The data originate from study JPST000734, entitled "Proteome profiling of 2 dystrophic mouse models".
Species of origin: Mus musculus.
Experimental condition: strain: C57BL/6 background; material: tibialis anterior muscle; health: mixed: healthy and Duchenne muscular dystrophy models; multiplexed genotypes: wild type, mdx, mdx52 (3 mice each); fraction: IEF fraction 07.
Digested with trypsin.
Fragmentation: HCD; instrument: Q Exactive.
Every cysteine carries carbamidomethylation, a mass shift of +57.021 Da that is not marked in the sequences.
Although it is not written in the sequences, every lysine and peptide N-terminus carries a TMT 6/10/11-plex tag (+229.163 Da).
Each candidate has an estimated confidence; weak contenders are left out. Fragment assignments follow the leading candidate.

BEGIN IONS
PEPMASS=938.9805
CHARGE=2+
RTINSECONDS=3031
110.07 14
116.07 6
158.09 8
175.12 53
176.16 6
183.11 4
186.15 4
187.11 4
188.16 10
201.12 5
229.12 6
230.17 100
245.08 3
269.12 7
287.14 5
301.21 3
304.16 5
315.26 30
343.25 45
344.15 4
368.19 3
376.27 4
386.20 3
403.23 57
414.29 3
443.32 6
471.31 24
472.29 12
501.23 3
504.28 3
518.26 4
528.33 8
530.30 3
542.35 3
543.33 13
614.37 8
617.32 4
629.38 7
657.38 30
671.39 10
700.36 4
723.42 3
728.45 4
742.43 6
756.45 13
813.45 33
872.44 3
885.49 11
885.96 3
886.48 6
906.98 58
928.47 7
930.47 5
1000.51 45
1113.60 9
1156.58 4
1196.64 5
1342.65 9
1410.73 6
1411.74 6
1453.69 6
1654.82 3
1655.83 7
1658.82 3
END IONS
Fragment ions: 175.12 y1, 304.16 y2, 403.23 y3, 518.26 y4, 617.32 y5, 343.25 b1, 471.31 b2, 528.33 b3, 657.38 b4, 756.45 b5, 885.49 b6, 1000.51 b7, 1113.60 b8, 158.09 y1-NH3, 287.14 y2-NH3, 386.20 y3-NH3, 501.23 y4-NH3, 700.36 y6-CH4SO, 813.45 y7-CH4SO, 928.47 y8-CH4SO, 1156.58 y10-CH4SO, 1342.65 y12-CH4SO, 1196.64 b9-CH4SO, 1410.73 b11-CH4SO, 315.26 a1, 443.32 a2, 629.38 a4, 728.45 a5, 906.98 precursor-CH4SO++, 930.47 precursor-NH3++, 201.12 EV-CO internal, 229.12 EV internal, 245.08 ED internal, 344.15 VED internal, 230.17 cleaved tag, 1411.74 b11-CH4SO iso1
Proposed peptide: LQGEVEDLM[Oxidation]VDVER (99%)
Modified residues: oxidation on M9 | Calculated monoisotopic mass: 1875.9451 Da | Precursor mass error: +0.7 ppm | Measured neutral mass: 1875.946 Da | Residues the ladder does not order: none